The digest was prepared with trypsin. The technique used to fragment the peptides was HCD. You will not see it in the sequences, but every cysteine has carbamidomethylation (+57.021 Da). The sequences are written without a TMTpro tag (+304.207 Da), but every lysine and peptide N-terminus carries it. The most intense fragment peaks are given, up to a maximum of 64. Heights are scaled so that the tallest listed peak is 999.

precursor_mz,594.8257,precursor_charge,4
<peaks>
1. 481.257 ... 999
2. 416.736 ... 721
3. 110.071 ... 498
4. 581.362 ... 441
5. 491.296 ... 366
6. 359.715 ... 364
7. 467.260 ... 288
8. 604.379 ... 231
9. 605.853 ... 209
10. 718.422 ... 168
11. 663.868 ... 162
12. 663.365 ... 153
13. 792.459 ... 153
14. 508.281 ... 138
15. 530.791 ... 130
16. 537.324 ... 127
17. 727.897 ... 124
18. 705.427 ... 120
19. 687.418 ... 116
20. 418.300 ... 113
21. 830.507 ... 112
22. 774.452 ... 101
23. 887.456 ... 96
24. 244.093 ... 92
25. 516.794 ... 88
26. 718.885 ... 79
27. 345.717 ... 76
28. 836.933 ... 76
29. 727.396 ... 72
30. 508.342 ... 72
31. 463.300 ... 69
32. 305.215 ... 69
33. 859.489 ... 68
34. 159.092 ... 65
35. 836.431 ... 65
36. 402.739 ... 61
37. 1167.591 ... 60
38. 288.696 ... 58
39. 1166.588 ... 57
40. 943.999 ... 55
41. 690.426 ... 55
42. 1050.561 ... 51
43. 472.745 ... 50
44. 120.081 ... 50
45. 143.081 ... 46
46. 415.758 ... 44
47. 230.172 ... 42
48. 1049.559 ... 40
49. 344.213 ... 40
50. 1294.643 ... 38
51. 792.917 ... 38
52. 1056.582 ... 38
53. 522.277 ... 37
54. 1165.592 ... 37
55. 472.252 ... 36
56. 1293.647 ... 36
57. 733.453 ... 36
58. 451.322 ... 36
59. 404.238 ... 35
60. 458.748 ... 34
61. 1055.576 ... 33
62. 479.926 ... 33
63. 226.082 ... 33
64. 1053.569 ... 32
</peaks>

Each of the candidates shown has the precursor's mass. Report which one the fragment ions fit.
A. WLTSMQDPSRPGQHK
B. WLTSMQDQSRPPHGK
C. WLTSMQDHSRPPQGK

Option C.

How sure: very strong
Explained peaks:
110.071: imm. H
159.092: imm. W
305.215: intact tag
404.238: y8 3+
415.758: y5 2+
451.322: y1
463.300: a1
472.252: y14 4+
491.296: b1
508.342: y2
537.324: y7 2+
604.379: b2
605.853: y8 2+
663.365: y9 2+
663.868: y9 2+ M+1
687.418: b3-H2O
705.427: b3
718.885: y10-NH3 2+
727.396: y10 2+
727.897: y10 2+ M+1
733.453: y4
774.452: b4-H2O
792.459: b4
792.917: y11 2+
830.507: y5
836.431: y12 2+
836.933: y12 2+ M+1
1166.588: b7
1167.591: b7 M+1